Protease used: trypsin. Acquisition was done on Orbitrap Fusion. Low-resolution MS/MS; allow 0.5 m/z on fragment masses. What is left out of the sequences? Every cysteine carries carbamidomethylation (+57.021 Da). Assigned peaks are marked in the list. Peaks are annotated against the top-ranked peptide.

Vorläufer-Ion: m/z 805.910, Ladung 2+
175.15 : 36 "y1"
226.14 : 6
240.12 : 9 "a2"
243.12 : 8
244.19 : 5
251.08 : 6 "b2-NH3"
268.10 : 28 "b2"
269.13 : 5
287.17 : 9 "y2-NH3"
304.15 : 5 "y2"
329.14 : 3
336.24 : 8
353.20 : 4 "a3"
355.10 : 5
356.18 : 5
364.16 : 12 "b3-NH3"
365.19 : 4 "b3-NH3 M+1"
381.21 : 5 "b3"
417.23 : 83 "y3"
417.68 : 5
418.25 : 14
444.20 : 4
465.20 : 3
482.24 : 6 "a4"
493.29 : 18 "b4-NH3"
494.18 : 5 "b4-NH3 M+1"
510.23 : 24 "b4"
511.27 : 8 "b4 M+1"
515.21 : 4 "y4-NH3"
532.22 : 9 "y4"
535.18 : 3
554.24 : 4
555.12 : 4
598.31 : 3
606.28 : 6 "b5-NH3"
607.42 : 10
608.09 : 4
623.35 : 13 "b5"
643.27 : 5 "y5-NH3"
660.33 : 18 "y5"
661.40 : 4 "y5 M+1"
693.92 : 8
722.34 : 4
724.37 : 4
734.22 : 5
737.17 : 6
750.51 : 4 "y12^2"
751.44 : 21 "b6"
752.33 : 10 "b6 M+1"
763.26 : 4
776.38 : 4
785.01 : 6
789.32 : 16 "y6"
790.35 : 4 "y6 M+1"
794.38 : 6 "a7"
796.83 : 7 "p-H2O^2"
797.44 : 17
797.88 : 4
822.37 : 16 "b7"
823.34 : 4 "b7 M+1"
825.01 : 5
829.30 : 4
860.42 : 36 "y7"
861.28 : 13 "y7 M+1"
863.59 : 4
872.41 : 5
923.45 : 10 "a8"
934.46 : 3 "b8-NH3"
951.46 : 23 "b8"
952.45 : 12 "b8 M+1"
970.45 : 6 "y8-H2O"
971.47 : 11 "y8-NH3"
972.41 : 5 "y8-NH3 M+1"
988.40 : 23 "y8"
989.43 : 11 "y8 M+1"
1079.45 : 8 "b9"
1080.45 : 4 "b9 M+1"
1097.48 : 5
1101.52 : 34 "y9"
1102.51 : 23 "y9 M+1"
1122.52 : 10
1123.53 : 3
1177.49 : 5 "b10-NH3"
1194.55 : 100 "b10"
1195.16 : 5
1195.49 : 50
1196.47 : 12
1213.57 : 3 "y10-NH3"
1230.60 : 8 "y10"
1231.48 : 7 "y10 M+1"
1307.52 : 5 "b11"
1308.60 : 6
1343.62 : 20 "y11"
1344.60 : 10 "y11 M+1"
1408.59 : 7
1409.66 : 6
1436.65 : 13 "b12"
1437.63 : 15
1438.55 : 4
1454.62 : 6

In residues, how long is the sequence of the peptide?
13 amino acid residues.

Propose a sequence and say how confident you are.
[Gln->pyro-Glu]-QRIELQAEQDIER - 0.99

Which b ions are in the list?
b2, b3, b4, b5, b6, b7, b8, b9, b10, b11 and b12.

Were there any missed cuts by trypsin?
1 missed: after R2.